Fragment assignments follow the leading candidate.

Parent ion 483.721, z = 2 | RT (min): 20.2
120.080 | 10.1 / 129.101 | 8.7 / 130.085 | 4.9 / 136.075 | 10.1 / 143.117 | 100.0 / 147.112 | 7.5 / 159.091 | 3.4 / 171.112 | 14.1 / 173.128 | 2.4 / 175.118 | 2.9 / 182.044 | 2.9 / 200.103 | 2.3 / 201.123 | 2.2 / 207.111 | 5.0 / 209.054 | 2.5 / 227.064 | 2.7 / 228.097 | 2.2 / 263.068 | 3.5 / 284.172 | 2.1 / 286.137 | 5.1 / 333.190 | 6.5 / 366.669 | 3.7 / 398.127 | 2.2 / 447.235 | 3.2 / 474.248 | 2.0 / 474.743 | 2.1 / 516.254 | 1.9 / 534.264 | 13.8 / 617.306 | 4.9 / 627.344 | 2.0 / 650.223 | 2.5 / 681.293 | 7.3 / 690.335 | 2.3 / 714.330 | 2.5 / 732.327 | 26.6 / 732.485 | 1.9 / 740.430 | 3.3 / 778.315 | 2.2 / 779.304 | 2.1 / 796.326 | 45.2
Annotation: y1 147.11, y2 333.19, y3 447.24, y4 534.26, y5 681.29, y6 796.33, b2 171.11, b3 286.14, y1-H2O 129.10, y1-NH3 130.09, y4-H2O 516.25, y6-CH4SO 732.33, y6-H2O 778.32, y6-NH3 779.30, a2 143.12, int(DM[+15.9949]) 263.07, immonium W 159.09
Suggested sequence: GIDM[+15.9949]SNWK 0.99
Modifications: oxidation on M4
Elemental formula: C41H63N11O14S
Theoretical neutral mass: 965.4277 Da
Bond coverage: 6 of 7
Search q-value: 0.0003
Protein: Spindle-defective protein 5 (spd-5, P91349)
Protein's organism: Caenorhabditis elegans
Observed mass: 965.427 Da
Order not fixed by the main ion series: G1-I2

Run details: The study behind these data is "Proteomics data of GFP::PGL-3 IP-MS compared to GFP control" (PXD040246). Sampled organism(s): Caenorhabditis elegans. Sample details: material: embryos; treatment: heat stress (26 °C); extract: GFP-Trap immunoprecipitation. Enzymatic digestion was performed using trypsin. Measured on Orbitrap Exploris 480 (HCD).